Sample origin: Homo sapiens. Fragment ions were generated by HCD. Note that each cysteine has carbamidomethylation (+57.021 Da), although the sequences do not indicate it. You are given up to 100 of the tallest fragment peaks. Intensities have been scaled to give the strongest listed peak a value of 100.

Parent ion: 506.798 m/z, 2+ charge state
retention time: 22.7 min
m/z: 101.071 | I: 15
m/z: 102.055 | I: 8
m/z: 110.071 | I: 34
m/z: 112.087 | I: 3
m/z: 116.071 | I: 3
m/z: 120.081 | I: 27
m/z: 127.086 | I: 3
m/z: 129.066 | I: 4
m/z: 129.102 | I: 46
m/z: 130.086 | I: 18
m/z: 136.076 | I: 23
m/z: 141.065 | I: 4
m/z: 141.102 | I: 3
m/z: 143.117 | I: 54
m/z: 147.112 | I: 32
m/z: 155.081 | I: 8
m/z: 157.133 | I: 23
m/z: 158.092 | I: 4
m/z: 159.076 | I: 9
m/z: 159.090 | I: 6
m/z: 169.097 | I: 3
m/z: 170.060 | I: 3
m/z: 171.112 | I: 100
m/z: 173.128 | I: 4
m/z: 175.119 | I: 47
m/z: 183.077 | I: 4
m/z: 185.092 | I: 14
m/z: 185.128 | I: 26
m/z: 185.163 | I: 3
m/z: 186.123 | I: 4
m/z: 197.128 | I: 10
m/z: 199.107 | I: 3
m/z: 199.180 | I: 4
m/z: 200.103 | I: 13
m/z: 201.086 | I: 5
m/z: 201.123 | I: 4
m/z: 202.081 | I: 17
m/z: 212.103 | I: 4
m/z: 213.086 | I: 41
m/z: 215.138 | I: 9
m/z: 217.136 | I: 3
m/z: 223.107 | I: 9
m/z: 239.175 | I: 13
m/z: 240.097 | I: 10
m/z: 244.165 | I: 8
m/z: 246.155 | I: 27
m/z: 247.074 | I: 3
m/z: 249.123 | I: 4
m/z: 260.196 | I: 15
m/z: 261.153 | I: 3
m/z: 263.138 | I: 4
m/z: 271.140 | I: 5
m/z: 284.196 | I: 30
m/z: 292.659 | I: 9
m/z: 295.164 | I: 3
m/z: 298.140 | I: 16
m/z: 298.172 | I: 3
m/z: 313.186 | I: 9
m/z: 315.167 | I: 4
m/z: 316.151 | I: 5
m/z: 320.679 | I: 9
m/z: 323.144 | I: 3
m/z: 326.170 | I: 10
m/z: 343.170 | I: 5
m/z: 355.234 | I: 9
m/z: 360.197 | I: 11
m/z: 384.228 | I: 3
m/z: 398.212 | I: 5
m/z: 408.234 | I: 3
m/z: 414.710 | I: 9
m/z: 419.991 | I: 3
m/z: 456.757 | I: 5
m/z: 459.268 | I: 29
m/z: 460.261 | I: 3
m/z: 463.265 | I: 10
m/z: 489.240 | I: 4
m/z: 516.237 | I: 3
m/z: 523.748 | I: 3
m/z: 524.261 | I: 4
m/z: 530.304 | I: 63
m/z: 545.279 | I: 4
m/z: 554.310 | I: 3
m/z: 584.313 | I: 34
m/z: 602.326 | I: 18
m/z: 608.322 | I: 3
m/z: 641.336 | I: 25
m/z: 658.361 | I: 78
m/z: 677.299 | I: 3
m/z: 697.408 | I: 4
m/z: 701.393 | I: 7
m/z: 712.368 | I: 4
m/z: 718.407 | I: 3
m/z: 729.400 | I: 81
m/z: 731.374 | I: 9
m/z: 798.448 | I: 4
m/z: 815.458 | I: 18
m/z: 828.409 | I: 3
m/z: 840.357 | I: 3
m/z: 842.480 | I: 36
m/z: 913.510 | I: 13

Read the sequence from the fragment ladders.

The precursor appears at m/z 506.798 with charge 2+; its neutral mass is 1011.581 Da.

Take water plus a proton (19.018) as the start and read the y series from the C-terminus:
y1 175.119: +156.101 = R
y2 246.155: +71.036 = A
y3 360.197: +114.042 = N
y4 459.268: +99.071 = V
y5 530.304: +71.036 = A
y6 658.361: +128.057 = Q
y7 729.400: +71.039 = A
y8 842.480: +113.080 = L/I
Taking the last y ion from MH+ leaves 170.11 = a gap (could be A + V, or G + L/I, in either order)

The b-ion series, read from the N-terminus, with a start of 1.007 (one proton):
b2 171.112: +170.105 = a gap (could be A + V, or G + L/I, in either order)
b3 284.196: +113.084 = L/I
b4 355.234: +71.038 = A

What the steps support is [170.105]LAQAVNAR; they leave the rest open. L = Leu or Ile.

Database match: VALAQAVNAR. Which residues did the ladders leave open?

170.105: VA, 170.106 by calculation
Peptide mass: 1011.583 Da (calculated).

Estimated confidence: high
Marked peaks: 101.071 = immonium Q, 112.087 = immonium R-NH3, 143.117 = a_2, 157.133 = AL-CO internal, 158.092 = y_1-NH3, 171.112 = b_2, 175.119 = y_1, 185.128 = AL internal, 200.103 = AQ internal, 246.155 = y_2, 271.140 = AQA internal, 284.196 = b_3, 313.186 = LAQ internal, 343.170 = y_3-NH3, 355.234 = b_4, 360.197 = y_3, 459.268 = y_4, 530.304 = y_5, 641.336 = y_6-NH3, 658.361 = y_6, 712.368 = y_7-NH3, 729.400 = y_7, 842.480 = y_8